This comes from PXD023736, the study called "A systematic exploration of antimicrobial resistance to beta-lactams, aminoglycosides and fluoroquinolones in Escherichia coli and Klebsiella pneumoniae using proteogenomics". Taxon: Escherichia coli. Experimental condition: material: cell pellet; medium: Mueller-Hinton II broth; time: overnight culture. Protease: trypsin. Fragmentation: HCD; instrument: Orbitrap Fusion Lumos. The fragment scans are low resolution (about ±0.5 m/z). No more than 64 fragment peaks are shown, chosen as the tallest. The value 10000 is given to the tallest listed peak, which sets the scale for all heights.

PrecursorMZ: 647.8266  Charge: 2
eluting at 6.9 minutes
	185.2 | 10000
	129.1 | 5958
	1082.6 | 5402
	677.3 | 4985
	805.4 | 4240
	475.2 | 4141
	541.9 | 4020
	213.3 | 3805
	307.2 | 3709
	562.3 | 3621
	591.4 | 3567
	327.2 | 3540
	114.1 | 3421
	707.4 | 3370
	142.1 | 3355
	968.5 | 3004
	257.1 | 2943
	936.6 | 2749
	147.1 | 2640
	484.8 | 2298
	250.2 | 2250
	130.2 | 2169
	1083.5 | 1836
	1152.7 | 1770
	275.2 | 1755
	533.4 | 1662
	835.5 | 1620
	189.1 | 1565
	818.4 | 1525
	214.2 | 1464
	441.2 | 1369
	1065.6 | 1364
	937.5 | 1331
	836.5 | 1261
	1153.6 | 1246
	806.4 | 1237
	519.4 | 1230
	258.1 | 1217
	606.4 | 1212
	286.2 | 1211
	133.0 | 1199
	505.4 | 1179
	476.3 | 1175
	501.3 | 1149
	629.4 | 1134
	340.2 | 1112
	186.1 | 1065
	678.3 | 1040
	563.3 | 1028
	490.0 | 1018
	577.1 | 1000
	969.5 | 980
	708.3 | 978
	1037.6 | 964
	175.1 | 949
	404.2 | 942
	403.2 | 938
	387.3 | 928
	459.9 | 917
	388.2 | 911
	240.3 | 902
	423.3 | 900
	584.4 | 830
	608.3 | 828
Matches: {"IVNYKDSPAC(cam)K": "confident"}
Calculated mass: 1293.6387 Da | From protein: Glucose-1-phosphatase (agp, P19926) | Precursor neutral mass: 1293.639 Da | Residues whose order the peaks leave open: P8-A9
Assignments: 129.1 [y1-H2O]; 147.1 [y1]; 185.2 [a2]; 213.3 [b2]; 307.2 [y2]; 327.2 [b3]; 475.2 [y4]; 476.3 [y4 isotope]; 484.8 [y8(2+)]; 541.9 [y9(2+)]; 562.3 [y5]; 563.3 [y5 isotope]; 591.4 [y10(2+)]; 677.3 [y6]; 678.3 [y6 isotope]; 805.4 [y7]; 806.4 [y7 isotope]; 968.5 [y8]; 969.5 [y8 isotope]; 1082.6 [y9]; 1083.5 [y9 isotope]